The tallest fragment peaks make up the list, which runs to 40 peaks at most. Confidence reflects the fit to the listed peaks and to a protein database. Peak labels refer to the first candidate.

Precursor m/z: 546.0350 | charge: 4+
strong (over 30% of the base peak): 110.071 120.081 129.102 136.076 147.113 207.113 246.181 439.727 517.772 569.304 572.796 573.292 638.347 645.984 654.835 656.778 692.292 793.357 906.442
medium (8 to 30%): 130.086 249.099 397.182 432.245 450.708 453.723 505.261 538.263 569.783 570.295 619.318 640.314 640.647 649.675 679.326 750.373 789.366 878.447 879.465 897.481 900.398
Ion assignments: 147.113 y1 +K | 246.181 y2 +V | 432.245 y4 +AD | 569.304 y5 +H | 897.481 y8 +QSI | 517.772 y9^2 +H | 638.347 y11^2 +IQ | 649.675 y17^3 | 793.357 b7 | 397.182 b7^2 | 906.442 b8 +L | 453.723 b8^2 | 750.373 b13^2 | 645.984 b17^3 | 129.102 y1-18 | 130.086 y1-17 | 879.465 y8-18 | 572.796 y10-18^2 | 573.292 y10-17^2 | 207.113 a2 | 878.447 a8 | 110.071 imm(H) | 120.081 imm(F)
Proposed peptides:
1) SFNRSSNLIQHQSIHADVK (confidence 0.99)
Chemical formula: C93H149N31O30
Monoisotopic mass: 2180.1087 Da
Precursor mass error: +1.0 ppm
Matched intensity: 70%
Precursor neutral mass: 2180.111 Da

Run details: Experimental condition: run type: standard. How were the ions fragmented? By HCD. Origin: chemical peptide synthesis.